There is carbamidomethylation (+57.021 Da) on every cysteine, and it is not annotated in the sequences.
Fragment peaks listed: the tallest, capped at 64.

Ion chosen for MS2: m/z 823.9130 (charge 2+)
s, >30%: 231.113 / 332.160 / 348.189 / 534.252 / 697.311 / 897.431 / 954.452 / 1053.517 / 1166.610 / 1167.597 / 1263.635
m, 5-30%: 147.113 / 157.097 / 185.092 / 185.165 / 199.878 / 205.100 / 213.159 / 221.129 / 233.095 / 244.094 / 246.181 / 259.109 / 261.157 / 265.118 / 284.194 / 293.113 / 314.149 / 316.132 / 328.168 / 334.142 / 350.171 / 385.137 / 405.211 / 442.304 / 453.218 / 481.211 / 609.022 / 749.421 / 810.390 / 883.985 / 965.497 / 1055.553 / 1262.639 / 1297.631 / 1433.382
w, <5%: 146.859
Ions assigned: 147.11 y1, 261.16 y2, 348.19 y3, 534.25 y5, 697.31 y6, 810.39 y7, 897.43 y8, 954.45 y9, 1053.52 y10, 1166.61 y11, 1297.63 y12, 350.17 b3, 481.21 b4, 231.11 b2-18, 332.16 b3-18, 221.13 a2, 453.22 a4, 157.10 internal VG, 185.17 internal IV-28, 205.10 internal TM-28, 213.16 internal IV, 233.10 internal TM, 316.13 internal TTM-18, 334.14 internal TTM
Sequence: FTTMIVGSLYGESNK
Assignment confidence: 90%
Mods: none | Explained intensity: 68% | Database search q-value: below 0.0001 | Protein: Transporter (B9G79_04070, A0A1Z3N5N6) | Measured neutral mass: 1645.811 Da | Order not shown by the fragments: F1-T3, G11-E12

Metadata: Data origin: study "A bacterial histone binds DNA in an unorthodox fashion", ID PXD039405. Recorded for this sample: organism: Bdellovibrio bacteriovorus; material: cells; extract: whole cell extract; method: Q Exactive, HCD, 120 min gradient. The proteins underwent trypsin digestion. The data were collected using HCD fragmentation.